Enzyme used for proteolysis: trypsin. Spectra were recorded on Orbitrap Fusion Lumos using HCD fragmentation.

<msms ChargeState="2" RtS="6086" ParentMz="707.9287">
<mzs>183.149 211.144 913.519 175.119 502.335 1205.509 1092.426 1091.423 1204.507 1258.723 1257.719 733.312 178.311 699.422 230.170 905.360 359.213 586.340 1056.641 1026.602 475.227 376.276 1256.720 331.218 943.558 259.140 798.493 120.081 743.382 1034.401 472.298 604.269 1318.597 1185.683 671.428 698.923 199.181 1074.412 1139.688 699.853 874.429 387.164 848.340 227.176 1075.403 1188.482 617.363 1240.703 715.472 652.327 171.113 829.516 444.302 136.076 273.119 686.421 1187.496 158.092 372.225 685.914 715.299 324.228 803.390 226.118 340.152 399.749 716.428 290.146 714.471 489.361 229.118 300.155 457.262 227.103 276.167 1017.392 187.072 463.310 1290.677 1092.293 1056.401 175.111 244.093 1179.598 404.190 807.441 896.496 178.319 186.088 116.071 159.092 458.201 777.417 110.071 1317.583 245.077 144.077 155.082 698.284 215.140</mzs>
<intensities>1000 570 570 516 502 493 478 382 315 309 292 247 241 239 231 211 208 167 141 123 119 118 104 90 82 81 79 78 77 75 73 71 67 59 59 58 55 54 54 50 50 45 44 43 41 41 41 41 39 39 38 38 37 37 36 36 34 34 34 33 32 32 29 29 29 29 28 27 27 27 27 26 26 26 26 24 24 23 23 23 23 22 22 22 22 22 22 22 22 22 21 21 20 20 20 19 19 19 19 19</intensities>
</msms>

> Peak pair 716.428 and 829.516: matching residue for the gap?
Spacing 113.088 -> leucine or isoleucine (L/I), residue mass 113.084.

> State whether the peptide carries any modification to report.
Yes, the peptide has a TMT 6/10/11-plex tag on the N-terminus.

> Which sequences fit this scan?
[TMT6plex]-EINIVDLLTR (99%)

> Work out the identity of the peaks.
158.092 = y1-NH3, 175.119 = y1, 230.170 = tag ion, 259.140 = y2-NH3, 276.167 = y2, 331.218 = a1, 359.213 = b1, 372.225 = y3-NH3, 444.302 = a2, 472.298 = b2, 502.335 = y4, 586.340 = b3, 617.363 = y5, 671.428 = a4, 698.923 = p-H2O^2, 699.422 = b4, 716.428 = y6, 798.493 = b5, 829.516 = y7, 896.496 = b6-NH3, 913.519 = b6, 943.558 = y8, 1026.602 = b7, 1056.641 = y9, 1139.688 = b8

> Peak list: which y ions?
y1, y2, y4, y5, y6, y7, y8 and y9.

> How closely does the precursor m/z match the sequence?
That is an error of +2.4 ppm, since the calculated m/z is 707.9270.